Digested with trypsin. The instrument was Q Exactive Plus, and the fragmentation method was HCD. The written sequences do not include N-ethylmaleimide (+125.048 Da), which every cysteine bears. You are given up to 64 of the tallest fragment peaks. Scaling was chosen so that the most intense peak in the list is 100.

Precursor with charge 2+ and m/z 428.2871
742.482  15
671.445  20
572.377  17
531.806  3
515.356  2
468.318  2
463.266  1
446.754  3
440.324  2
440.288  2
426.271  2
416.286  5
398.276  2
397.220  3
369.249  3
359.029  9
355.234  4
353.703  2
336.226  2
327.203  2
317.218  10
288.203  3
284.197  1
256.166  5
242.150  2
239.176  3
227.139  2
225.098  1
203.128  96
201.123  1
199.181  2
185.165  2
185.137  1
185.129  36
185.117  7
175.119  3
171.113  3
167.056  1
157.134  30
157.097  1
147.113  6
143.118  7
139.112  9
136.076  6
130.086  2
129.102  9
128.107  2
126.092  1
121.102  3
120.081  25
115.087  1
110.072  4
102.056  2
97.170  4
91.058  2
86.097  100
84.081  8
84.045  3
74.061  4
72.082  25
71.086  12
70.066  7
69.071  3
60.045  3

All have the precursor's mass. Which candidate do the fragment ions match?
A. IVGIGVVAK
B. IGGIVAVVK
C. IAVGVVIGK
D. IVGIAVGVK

Answer: C (IAVGVVIGK).

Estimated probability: 99%
What each peak is: imm(V) at 72.08, imm(K-NH3) at 84.08, imm(L/I) at 86.10, y1-H2O at 129.10, y1-NH3 at 130.09, AV-CO internal at 143.12, y1 at 147.11, VG internal at 157.10, a2 at 157.13, AV internal at 171.11, b2 at 185.13, VGV internal at 256.17, b3 at 284.20, y3 at 317.22, AVGV internal at 327.20, y7++ at 336.23, VGVV internal at 355.23, GVVI internal at 369.25, y4-H2O at 398.28, y4 at 416.29, b5 at 440.29, y5 at 515.36, y6 at 572.38, y7 at 671.45, y8 at 742.48